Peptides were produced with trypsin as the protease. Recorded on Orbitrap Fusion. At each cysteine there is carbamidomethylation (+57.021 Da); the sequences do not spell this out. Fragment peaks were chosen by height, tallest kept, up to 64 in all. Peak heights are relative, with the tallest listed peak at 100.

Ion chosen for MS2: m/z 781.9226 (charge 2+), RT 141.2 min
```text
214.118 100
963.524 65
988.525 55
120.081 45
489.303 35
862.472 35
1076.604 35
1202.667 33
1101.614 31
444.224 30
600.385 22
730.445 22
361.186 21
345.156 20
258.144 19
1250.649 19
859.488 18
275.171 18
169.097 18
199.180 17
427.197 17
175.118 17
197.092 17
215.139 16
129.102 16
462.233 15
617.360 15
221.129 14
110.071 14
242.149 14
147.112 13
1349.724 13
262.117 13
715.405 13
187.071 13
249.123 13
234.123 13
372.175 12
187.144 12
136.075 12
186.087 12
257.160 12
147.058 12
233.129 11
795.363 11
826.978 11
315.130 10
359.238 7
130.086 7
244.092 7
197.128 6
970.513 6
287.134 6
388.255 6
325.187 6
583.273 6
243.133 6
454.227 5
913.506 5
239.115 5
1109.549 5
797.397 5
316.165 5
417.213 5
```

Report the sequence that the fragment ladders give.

Precursor neutral mass is 1561.831 Da (m/z 781.9226, charge state 2+).

y ladder from the C-terminus, baseline water + proton = 19.018:
y1 147.112: +128.094 = K
y2 275.171: +128.059 = Q
y3 388.255: +113.084 = L/I
y4 489.303: +101.048 = T
y5 617.360: +128.057 = Q
y6 730.445: +113.085 = L/I
y7 859.488: +129.043 = E
y8 988.525: +129.037 = E
y9 1101.614: +113.089 = L/I
y10 1202.667: +101.053 = T
y11 1349.724: +147.057 = F
MH+ minus the last y ion: 213.11 = tentatively G + R, or N + V, order unknown

b series (read from the N-terminus; start 1.007, a proton):
b2 214.118: +213.111 = tentatively G + R, or N + V, order unknown
b3 361.186: +147.068 = F
b4 462.233: +101.047 = T

What the steps support is {213.111}FTLEELQTLQK; they leave the rest open. Each L may be isoleucine.

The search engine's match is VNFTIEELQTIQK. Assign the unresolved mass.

213.111: VN, 213.111 by calculation
The peptide's calculated mass is 1561.835 Da.

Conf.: 0.99
Marked peaks: 147.112 = y1; 275.171 = y2; 388.255 = y3; 489.303 = y4; 617.360 = y5; 730.445 = y6; 859.488 = y7; 988.525 = y8; 1101.614 = y9; 1202.667 = y10; 1349.724 = y11; 214.118 = b2; 361.186 = b3; 462.233 = b4; 129.102 = y1-H2O; 130.086 = y1-NH3; 257.160 = y2-H2O; 258.144 = y2-NH3; 970.513 = y8-H2O; 197.092 = b2-NH3; 444.224 = b4-H2O; 187.144 = internal TI-CO; 197.128 = internal TI-H2O; 215.139 = internal TI; 221.129 = internal FT-CO; 234.123 = internal NF-CO; 242.149 = internal LQ; 243.133 = internal IE; 249.123 = internal FT; 262.117 = internal NF; 372.175 = internal IEE; 120.081 = F immonium